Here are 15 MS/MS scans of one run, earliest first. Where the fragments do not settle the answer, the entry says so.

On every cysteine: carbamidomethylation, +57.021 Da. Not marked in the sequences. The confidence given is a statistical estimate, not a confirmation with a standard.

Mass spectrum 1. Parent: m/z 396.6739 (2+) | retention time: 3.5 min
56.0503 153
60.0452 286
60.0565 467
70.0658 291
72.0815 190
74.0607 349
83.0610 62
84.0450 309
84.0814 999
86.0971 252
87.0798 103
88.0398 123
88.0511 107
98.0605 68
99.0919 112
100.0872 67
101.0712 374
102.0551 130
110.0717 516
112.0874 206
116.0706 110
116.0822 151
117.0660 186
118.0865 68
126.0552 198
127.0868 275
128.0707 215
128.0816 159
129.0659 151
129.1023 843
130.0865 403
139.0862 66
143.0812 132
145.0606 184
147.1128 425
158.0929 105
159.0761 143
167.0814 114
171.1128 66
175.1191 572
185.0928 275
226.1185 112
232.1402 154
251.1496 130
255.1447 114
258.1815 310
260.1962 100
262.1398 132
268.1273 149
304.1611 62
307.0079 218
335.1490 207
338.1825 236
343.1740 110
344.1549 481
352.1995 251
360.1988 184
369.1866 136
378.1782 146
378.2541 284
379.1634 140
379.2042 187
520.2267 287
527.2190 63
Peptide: SGQCQGR - 0.90
Chemical formula: C28H49N13O12S
Share of listed intensity explained: 21%
Protein: Agrin (AGRN, O00468)
Residues: 386-392
Marked peaks: [(175.1191, "y1"), (101.0712, "immonium Q"), (84.0450, "immonium Q-NH3"), (520.2267, "y4"), (60.0452, "a1"), (112.0874, "immonium R-NH3"), (117.0660, "a2"), (145.0606, "b2"), (360.1988, "y3"), (232.1402, "y2"), (343.1740, "y3-NH3"), (158.0929, "y1-NH3")]

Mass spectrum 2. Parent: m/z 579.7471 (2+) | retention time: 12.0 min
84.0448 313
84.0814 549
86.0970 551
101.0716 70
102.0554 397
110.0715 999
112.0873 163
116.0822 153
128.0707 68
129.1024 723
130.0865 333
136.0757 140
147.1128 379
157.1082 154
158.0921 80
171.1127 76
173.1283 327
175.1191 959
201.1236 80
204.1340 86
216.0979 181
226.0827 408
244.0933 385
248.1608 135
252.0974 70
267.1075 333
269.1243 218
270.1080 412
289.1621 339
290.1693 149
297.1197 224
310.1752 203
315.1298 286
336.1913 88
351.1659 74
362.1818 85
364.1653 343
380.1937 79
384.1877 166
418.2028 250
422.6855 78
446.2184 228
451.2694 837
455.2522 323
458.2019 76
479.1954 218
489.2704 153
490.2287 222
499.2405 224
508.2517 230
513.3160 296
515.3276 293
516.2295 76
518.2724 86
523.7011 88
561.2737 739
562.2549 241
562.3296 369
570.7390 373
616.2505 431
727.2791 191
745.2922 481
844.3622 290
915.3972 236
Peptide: ENAVEHDCGK - 0.99
Chemical formula: C45H71N15O19S
Share of listed intensity explained: 45%
Protein: Semaphorin-5A (SEMA5A, Q13591)
Residues: 235-244
Marked peaks: [(110.0715, "immonium H"), (129.1024, "y1-H2O"), (84.0814, "immonium K-NH3"), (745.2922, "y6"), (616.2505, "y5"), (226.0827, "b2-H2O"), (102.0554, "a1"), (244.0933, "b2"), (147.1128, "y1"), (570.7390, "prec-H2O^2"), (364.1653, "y3"), (130.0865, "y1-NH3"), (84.0448, "immonium E-H2O"), (844.3622, "y7"), (315.1298, "b3"), (915.3972, "y8"), (297.1197, "b3-H2O"), (479.1954, "y4"), (727.2791, "y6-H2O"), (216.0979, "a2"), (204.1340, "y2"), (422.6855, "y7^2"), (458.2019, "y8^2")]

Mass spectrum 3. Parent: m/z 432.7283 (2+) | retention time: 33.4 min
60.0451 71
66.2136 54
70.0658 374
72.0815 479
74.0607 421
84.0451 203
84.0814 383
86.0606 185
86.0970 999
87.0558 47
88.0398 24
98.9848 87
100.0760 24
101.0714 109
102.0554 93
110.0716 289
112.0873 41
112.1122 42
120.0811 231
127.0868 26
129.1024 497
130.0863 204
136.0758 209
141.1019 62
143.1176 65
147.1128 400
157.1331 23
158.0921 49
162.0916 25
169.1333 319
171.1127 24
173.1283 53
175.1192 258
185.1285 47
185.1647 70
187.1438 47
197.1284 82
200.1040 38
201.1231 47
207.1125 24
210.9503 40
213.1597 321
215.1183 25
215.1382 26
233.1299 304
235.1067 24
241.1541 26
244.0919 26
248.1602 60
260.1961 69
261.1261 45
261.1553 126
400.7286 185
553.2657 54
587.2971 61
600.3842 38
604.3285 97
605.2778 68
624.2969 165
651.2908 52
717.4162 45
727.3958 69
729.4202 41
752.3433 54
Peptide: M(ox)IQDLTK - 0.95
Chemical formula: C36H65N9O13S
Share of listed intensity explained: 47%
Protein: Glutamine-dependent NAD(+) synthetase (NADSYN1, Q6IA69)
Residues: 146-152
Marked peaks: [(86.0970, "immonium L/I"), (129.1024, "y1-H2O"), (74.0607, "immonium T"), (147.1128, "y1"), (84.0814, "immonium K-NH3"), (233.1299, "a2"), (130.0863, "y1-NH3"), (84.0451, "immonium Q-NH3"), (400.7286, "prec-CH4SO^2"), (101.0714, "immonium Q"), (604.3285, "y5"), (197.1284, "b2-CH4SO"), (587.2971, "y5-NH3"), (248.1602, "y2"), (261.1261, "b2"), (717.4162, "y6"), (88.0398, "immonium D")]

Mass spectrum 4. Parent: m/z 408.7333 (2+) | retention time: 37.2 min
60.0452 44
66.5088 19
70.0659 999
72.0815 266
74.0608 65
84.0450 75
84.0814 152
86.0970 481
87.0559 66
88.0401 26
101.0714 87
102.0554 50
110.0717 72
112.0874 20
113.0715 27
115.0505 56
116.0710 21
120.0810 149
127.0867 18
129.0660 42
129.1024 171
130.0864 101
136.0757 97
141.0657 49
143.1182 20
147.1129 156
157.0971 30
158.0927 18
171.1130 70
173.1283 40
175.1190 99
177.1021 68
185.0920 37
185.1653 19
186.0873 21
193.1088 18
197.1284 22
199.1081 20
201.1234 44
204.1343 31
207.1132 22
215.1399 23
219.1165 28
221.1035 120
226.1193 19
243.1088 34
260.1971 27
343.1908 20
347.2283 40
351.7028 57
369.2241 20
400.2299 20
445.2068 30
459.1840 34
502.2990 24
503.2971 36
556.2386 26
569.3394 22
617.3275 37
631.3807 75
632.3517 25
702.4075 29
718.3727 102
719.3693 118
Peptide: GGAGNISLK - 0.99
Chemical formula: C34H61N11O12
Share of listed intensity explained: 30%
Protein: DNA polymerase alpha subunit B (POLA2, Q14181)
Residues: 186-194
Marked peaks: [(86.0970, "immonium L/I"), (129.1024, "y1-H2O"), (147.1129, "y1"), (84.0814, "immonium K-NH3"), (130.0864, "y1-NH3"), (631.3807, "y6"), (87.0559, "a2"), (115.0505, "b2"), (60.0452, "immonium S"), (347.2283, "y3"), (243.1088, "b4"), (260.1971, "y2"), (186.0873, "b3"), (158.0927, "a3")]

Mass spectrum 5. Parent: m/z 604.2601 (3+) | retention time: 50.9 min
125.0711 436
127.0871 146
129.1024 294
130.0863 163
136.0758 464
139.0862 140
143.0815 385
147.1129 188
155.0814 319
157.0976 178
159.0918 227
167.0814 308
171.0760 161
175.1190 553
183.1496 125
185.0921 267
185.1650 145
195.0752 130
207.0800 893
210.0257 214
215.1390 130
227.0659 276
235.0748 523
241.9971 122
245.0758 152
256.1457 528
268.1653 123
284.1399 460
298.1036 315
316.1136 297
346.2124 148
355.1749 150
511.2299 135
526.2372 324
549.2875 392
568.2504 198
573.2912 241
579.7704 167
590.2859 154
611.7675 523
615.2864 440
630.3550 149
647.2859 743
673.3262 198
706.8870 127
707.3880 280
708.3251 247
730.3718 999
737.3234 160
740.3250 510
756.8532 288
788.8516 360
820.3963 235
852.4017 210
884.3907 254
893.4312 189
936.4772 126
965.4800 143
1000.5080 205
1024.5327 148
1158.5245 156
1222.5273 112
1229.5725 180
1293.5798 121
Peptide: M(ox)SPWASGGHFM(ox)NTAER - 0.99
Chemical formula: C76H111N23O25S2
Share of listed intensity explained: 45%
Protein: Beta-1,3-N-acetylglucosaminyltransferase lunatic fringe (LFNG, Q8NES3)
Residues: 269-284
Marked peaks: [(207.0800, "a2"), (647.2859, "y12^2"), (175.1190, "y1"), (235.0748, "b2"), (611.7675, "y11^2"), (740.3250, "y13^2"), (615.2864, "y12-CH4SO^2"), (788.8516, "y14^2"), (526.2372, "y14^3"), (756.8532, "y14-CH4SO^2"), (884.3907, "y7"), (708.3251, "y13-CH4SO^2"), (820.3963, "y7-CH4SO"), (159.0918, "immonium W"), (673.3262, "y6-CH4SO"), (568.2504, "y10^2"), (1229.5725, "y12-CH4SO"), (579.7704, "y11-CH4SO^2"), (171.0760, "b2-CH4SO"), (737.3234, "y6"), (1158.5245, "y11-CH4SO"), (590.2859, "y5"), (355.1749, "int. PWA"), (511.2299, "y8^2"), (1222.5273, "y11")]

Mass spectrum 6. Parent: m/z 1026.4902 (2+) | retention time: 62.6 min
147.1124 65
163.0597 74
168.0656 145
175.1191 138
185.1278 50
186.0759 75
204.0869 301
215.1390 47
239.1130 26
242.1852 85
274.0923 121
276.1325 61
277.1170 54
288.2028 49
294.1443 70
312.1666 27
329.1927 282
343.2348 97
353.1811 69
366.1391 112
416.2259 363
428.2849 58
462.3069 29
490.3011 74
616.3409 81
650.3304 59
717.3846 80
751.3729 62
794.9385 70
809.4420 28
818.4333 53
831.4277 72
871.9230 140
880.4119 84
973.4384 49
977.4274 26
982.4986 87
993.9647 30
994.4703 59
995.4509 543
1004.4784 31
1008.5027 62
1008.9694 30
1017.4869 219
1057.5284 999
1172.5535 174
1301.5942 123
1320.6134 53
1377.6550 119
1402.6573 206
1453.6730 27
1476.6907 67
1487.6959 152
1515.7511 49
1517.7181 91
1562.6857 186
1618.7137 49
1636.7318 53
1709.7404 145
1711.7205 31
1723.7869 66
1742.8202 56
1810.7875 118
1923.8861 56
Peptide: KLTFCTEDPENTSISPGR - 0.99
Chemical formula: C86H138N24O32S
Share of listed intensity explained: 63%
Protein: Endothelial lipase (LIPG, Q9Y5X9)
Residues: 459-476
Marked peaks: [(1057.5284, "y10"), (995.4509, "b8"), (416.2259, "y4"), (329.1927, "y3"), (1017.4869, "prec-H2O^2"), (1402.6573, "y13"), (1562.6857, "y14"), (1172.5535, "y11"), (1709.7404, "y15"), (175.1191, "y1"), (1301.5942, "y12"), (1810.7875, "y16"), (343.2348, "b3"), (242.1852, "b2"), (880.4119, "b7"), (616.3409, "y6"), (717.3846, "y7"), (490.3011, "b4"), (831.4277, "y8"), (1723.7869, "b15"), (751.3729, "b6"), (650.3304, "b5"), (1923.8861, "y17"), (1636.7318, "b14"), (1618.7137, "b14-H2O"), (215.1390, "int. LT"), (462.3069, "a4"), (312.1666, "y3-NH3"), (977.4274, "b8-H2O")]

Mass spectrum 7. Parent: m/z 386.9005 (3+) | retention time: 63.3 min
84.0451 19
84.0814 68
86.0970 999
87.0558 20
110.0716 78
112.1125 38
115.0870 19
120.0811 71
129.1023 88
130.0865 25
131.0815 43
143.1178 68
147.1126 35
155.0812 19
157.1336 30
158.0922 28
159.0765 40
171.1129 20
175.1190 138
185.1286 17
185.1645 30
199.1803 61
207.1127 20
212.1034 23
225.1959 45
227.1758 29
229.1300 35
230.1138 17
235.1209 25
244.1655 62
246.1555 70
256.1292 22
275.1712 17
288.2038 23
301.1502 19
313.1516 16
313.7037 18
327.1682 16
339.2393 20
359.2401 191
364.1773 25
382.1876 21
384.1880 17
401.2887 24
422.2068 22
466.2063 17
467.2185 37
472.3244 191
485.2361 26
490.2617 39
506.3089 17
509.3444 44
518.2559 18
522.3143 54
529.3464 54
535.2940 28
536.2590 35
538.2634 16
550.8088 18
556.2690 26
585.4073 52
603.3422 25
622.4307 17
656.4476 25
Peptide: ASAATTAILIAR - 0.99
Chemical formula: C50H91N15O16
Share of listed intensity explained: 60%
Protein: Glia-derived nexin (SERPINE2, P07093)
Residues: 354-365
Marked peaks: [(86.0970, "immonium L/I"), (359.2401, "y3"), (472.3244, "y4"), (175.1190, "y1"), (246.1555, "y2"), (199.1803, "int. IL-CO"), (585.4073, "y5"), (131.0815, "a2"), (159.0765, "b2"), (229.1300, "y2-NH3"), (157.1336, "int. AI-CO"), (227.1758, "int. IL"), (158.0922, "y1-NH3"), (485.2361, "b6-H2O"), (556.2690, "b7-H2O"), (656.4476, "y6"), (212.1034, "b3-H2O"), (301.1502, "b4"), (230.1138, "b3"), (185.1286, "int. AI"), (384.1880, "b5-H2O")]
Looks chimeric with: KPIIGILM(ox)QK, 3+, precursor 386.24. Ions: y1 147.1126, y2 275.1712, b3 339.2393, y3 422.2068, b5 509.3444, y4 535.2940, b6 622.4307

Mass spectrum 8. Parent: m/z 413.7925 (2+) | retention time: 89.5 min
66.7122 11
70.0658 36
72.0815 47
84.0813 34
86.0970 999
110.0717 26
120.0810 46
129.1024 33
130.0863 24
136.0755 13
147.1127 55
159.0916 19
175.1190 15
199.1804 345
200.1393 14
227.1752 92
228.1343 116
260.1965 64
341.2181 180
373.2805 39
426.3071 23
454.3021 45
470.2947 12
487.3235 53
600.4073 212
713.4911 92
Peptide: LLINLLK - 0.98
Chemical formula: C40H75N9O9
Share of listed intensity explained: 92%
Marked peaks: [(86.0970, "immonium L/I"), (199.1804, "a2"), (600.4073, "y5"), (341.2181, "int. LIN"), (228.1343, "int. IN"), (227.1752, "b2"), (713.4911, "y6"), (260.1965, "y2"), (147.1127, "y1"), (487.3235, "y4"), (454.3021, "b4"), (373.2805, "y3"), (84.0813, "immonium K-NH3"), (129.1024, "y1-H2O"), (130.0863, "y1-NH3"), (426.3071, "a4"), (200.1393, "int. IN-CO"), (470.2947, "y4-NH3")]

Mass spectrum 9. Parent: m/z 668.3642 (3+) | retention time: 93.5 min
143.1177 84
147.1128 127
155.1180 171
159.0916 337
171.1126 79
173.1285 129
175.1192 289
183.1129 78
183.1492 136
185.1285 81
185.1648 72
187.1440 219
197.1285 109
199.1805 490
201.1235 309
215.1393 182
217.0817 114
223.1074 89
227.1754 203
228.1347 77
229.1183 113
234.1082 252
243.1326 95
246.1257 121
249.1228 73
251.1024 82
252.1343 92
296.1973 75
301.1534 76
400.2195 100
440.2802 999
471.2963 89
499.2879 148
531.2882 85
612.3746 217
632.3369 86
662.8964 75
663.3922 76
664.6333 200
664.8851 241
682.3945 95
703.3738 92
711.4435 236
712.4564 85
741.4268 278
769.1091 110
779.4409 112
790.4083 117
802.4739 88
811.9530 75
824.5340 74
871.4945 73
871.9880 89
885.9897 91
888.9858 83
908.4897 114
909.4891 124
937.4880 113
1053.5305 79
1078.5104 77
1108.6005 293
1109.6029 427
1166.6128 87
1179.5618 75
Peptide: IGAVHTVIFAGFSAESLAGR - 0.90
Chemical formula: C91H143N25O26
Share of listed intensity explained: 8%
Protein: Acetyl-coenzyme A synthetase 2-like, mitochondrial (ACSS1, Q9NUB1)
Residues: 188-207
Marked peaks: [(175.1192, "y1"), (790.4083, "y8"), (703.3738, "y7"), (632.3369, "y6"), (143.1177, "a2"), (171.1126, "b2")]

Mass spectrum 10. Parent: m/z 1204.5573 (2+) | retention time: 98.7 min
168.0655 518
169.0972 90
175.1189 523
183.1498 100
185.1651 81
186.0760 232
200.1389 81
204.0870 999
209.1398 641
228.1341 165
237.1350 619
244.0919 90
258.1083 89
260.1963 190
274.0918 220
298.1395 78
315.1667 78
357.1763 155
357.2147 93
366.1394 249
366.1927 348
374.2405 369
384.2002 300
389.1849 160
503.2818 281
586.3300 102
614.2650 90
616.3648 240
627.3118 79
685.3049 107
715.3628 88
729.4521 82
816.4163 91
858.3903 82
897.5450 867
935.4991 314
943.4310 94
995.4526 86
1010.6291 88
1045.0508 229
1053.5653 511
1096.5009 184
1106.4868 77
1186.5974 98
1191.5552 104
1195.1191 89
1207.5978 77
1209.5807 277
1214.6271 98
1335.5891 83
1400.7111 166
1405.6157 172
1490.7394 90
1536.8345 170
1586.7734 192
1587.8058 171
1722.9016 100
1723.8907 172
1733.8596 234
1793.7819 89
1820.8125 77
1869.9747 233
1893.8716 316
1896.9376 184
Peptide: SCTYYFSVDADVALTEPNSLR - 0.90
Chemical formula: C105H158N26O37S
Share of listed intensity explained: 13%
Protein: Procollagen-lysine,2-oxoglutarate 5-dioxygenase 1 (PLOD1, Q02809)
Residues: 374-394
Marked peaks: [(175.1189, "y1"), (1733.8596, "y16"), (1586.7734, "y15"), (1896.9376, "y17"), (1400.7111, "y13"), (586.3300, "y5"), (1214.6271, "y11"), (816.4163, "y7"), (715.3628, "y6")]

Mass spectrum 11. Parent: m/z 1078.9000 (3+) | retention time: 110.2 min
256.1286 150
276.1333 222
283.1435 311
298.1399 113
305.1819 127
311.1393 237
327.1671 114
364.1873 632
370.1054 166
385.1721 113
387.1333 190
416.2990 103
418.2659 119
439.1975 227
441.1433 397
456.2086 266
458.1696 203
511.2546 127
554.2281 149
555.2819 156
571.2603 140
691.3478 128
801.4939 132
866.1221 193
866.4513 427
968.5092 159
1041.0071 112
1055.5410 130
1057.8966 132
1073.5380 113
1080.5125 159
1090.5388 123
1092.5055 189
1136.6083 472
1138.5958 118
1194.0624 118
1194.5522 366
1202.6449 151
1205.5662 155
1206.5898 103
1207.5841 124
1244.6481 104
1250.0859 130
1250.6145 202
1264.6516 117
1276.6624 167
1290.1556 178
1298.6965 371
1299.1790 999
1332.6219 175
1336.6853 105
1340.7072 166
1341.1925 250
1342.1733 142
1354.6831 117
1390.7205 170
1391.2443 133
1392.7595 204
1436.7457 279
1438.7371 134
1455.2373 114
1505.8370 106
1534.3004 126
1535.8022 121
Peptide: APSAEVEM(ox)TAYVILAHVTAQPAPNPEDLKR - 0.90
Chemical formula: C142H228N38O46S
Share of listed intensity explained: 19%
Protein: Alpha-2-macroglobulin (A2M, Q7SIH1)
Residues: 1238-1267
Marked peaks: [(1136.6083, "y10"), (1436.7457, "y13"), (456.2086, "b5"), (1340.7072, "y24^2"), (968.5092, "y8"), (555.2819, "b6"), (1202.6449, "y22^2"), (256.1286, "b3"), (1535.8022, "y14"), (1264.6516, "y11"), (327.1671, "b4"), (1041.0071, "b20-H2O^2"), (416.2990, "y3")]

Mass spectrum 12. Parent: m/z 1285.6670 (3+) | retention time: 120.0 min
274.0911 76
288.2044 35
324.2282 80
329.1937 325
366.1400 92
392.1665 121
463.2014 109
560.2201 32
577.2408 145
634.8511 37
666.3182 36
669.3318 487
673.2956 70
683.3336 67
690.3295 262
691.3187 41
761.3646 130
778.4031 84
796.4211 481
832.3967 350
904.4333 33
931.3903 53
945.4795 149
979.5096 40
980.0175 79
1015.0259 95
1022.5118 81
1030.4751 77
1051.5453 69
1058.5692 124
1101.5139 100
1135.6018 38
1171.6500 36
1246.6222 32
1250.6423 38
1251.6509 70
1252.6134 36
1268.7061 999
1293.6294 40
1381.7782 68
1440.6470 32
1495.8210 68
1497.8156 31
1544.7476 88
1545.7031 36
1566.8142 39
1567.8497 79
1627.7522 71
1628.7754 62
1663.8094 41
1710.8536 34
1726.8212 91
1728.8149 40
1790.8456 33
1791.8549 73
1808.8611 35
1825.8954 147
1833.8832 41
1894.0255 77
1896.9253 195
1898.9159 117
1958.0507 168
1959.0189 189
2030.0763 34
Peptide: QLESNKIPELDMTEVVAPFM(ox)ANIPLLLYPQDGPR - 0.50; else QLESNKIPELDM(ox)TEVVAPFMANIPLLLYPQDGPR - 0.40
Too few site-determining ions to place the modification firmly.
Protein: Prosaposin (PSAP, P07602)
Residues: 153-186
Marked peaks for the leading candidate: [(1268.7061, "y11"), (669.3318, "y6"), (796.4211, "b7-NH3"), (832.3967, "y7"), (329.1937, "y3"), (690.3295, "int. PFM(ox)ANI"), (1958.0507, "y17"), (945.4795, "y8"), (577.2408, "int. PFM(ox)AN"), (1058.5692, "y9"), (392.1665, "int. PFM(ox)"), (463.2014, "int. APFM(ox)"), (1015.0259, "y18^2"), (1022.5118, "b9-NH3"), (324.2282, "int. IPL"), (980.0175, "y17^2+i"), (1894.0255, "y17-CH4SO"), (1251.6509, "y11-NH3"), (1495.8210, "y13"), (1381.7782, "y12"), (683.3336, "b6-NH3"), (1628.7754, "b14"), (979.5096, "y17^2"), (1250.6423, "b11-NH3"), (1135.6018, "b10-NH3"), (634.8511, "y11^2"), (1171.6500, "y10"), (1710.8536, "b15-NH3")]

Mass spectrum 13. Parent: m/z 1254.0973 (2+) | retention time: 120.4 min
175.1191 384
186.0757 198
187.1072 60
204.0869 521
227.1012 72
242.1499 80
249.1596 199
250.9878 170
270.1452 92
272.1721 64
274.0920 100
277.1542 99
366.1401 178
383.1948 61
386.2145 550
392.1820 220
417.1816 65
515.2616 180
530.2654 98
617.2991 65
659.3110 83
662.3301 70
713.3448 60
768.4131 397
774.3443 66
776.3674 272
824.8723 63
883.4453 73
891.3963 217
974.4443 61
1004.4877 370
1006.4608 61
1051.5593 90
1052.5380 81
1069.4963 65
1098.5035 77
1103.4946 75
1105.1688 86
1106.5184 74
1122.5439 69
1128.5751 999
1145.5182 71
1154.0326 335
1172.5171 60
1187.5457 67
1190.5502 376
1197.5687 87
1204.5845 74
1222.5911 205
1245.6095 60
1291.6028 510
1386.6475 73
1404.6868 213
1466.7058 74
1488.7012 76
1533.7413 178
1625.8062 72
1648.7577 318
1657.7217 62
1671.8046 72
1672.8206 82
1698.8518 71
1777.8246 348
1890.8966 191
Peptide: ISPATM(ox)LEDEITWLDNFEPNR - 0.99
Chemical formula: C110H167N27O38S
Share of listed intensity explained: 51%
Protein: Ubiquitin carboxyl-terminal hydrolase 24 (USP24, Q9UPU5)
Residues: 1532-1552
Marked peaks: [(386.2145, "y3"), (1291.6028, "y10"), (175.1191, "y1"), (1190.5502, "y9"), (1004.4877, "y8"), (1777.8246, "y14"), (1154.0326, "y19^2"), (1648.7577, "y13"), (776.3674, "y6"), (891.3963, "y7"), (1404.6868, "y11"), (1890.8966, "y15"), (515.2616, "y4"), (1533.7413, "y12"), (530.2654, "int. EITW"), (270.1452, "int. PAT"), (1197.5687, "y20^2"), (659.3110, "int. PATM(ox)LE"), (1103.4946, "b10"), (227.1012, "int. EP"), (1145.5182, "y19-NH3^2"), (662.3301, "y5"), (617.2991, "b6"), (417.1816, "int. PATM(ox)"), (824.8723, "y13^2"), (974.4443, "b9")]

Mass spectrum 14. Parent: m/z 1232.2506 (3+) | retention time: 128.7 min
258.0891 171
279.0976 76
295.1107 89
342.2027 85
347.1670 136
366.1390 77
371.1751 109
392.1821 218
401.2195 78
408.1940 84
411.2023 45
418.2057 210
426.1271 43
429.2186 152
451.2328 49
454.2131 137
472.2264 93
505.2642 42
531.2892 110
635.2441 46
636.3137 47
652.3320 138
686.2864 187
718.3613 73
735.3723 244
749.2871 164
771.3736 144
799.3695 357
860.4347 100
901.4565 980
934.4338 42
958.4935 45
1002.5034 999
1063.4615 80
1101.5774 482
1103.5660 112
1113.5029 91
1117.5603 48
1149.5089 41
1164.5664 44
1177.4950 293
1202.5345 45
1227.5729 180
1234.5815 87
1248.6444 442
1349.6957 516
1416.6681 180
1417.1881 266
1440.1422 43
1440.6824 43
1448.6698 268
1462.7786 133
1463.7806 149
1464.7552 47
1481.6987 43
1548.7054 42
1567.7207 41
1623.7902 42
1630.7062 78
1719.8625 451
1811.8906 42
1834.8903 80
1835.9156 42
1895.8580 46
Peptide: YDLLFM(ox)PPSFPFGGM(ox)ENPCLTFVTPCLLAGDR - 0.99
Chemical formula: C168H248N38O48S4
Share of listed intensity explained: 72%
Protein: Aminopeptidase B (RNPEP, Q9H4A4)
Residues: 286-317
Marked peaks: [(1002.5034, "y9"), (901.4565, "y8"), (1349.6957, "y12"), (1101.5774, "y10"), (1719.8625, "y15"), (1248.6444, "y11"), (799.3695, "b6"), (1448.6698, "y26^2"), (735.3723, "b6-CH4SO"), (392.1821, "b3"), (418.2057, "y4"), (1227.5729, "b10"), (258.0891, "int. PC"), (1463.7806, "y13+i"), (771.3736, "a6"), (652.3320, "b5"), (347.1670, "y3"), (1462.7786, "y13"), (531.2892, "y5"), (371.1751, "int. PCL"), (860.4347, "y15^2"), (472.2264, "int. PCLT"), (295.1107, "int. FM(ox)"), (1234.5815, "y22^2"), (342.2027, "int. DLL"), (408.1940, "int. LFM(ox)"), (279.0976, "b2"), (718.3613, "int. PCLTFV"), (451.2328, "y8^2"), (505.2642, "b4"), (1567.7207, "b14-H2O")]

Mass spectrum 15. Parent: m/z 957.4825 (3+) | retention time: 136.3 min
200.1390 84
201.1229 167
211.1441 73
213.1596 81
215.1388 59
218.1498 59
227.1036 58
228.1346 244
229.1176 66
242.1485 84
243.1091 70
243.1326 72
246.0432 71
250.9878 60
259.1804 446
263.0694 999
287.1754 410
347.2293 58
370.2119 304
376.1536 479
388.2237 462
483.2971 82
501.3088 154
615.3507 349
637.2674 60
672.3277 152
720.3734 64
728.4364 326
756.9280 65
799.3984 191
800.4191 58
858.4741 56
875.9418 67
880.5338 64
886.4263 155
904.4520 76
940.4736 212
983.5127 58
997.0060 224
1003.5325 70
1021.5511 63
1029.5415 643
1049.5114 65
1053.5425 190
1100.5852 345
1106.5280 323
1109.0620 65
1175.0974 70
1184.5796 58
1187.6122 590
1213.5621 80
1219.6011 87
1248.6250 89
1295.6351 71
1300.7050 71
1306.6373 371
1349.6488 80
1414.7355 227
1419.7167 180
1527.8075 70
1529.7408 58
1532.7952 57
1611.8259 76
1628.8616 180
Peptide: DM(ox)LFNQLIEM(ox)ALLSLGYSHSSAAQAK - 0.99
Chemical formula: C125H200N32O41S2
Share of listed intensity explained: 37%
Protein: DNA-binding protein SATB1 (SATB1, Q01826)
Residues: 104-129
Marked peaks: [(263.0694, "b2"), (376.1536, "b3"), (1306.6373, "y13"), (1106.5280, "y11"), (997.0060, "y19^2"), (940.4736, "y18^2"), (799.3984, "y8"), (1053.5425, "y20^2"), (1419.7167, "y14"), (201.1229, "y2-NH3"), (886.4263, "y9"), (1219.6011, "y12"), (200.1390, "y2-H2O"), (875.9418, "y17^2"), (1049.5114, "y10"), (1109.0620, "y21-NH3^2"), (1021.5511, "y20-CH4SO^2"), (637.2674, "b5"), (218.1498, "y2"), (1532.7952, "y15")]

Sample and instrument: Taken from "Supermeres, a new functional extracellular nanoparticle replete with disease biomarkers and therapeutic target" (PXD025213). Material from Homo sapiens was analysed. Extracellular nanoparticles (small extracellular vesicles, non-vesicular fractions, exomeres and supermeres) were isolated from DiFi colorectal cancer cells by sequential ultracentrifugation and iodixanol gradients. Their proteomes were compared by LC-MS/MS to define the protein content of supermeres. Protein cleavage by trypsin. Setup: Q Exactive Plus, HCD.